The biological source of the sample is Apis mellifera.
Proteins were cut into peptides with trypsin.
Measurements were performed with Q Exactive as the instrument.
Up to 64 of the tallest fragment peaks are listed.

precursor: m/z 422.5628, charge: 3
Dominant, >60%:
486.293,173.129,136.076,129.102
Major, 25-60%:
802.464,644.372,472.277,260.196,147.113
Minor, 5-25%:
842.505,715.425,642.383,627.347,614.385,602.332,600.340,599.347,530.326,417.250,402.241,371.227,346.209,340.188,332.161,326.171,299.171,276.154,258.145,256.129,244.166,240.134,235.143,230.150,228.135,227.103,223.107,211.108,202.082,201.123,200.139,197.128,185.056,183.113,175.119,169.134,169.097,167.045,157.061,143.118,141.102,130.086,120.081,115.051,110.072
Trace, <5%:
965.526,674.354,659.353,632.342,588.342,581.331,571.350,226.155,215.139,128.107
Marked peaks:
147.113  y1
260.196  y2
486.293  y4
614.385  y5
715.425  y6
802.464  y7
965.526  y8
202.082  b2
129.102  y1-18
130.086  y1-17
371.227  y3-18
185.056  b2-17
340.188  int. PEI
136.076  imm(Y)
Best candidate: SNVYSTKPEIK
ID confidence: firm, 99%
Formula: C56H92N14O19
Theoretical neutral mass: 1264.6663 Da
Precursor mass error: +0.2 ppm
Source protein: Dolichyl-diphosphooligosaccharide--protein glycosyltransferase subunit 2 (LOC412045, A0A7M7LQ41)
Residues the ladder does not order: S1-N2, P8-E9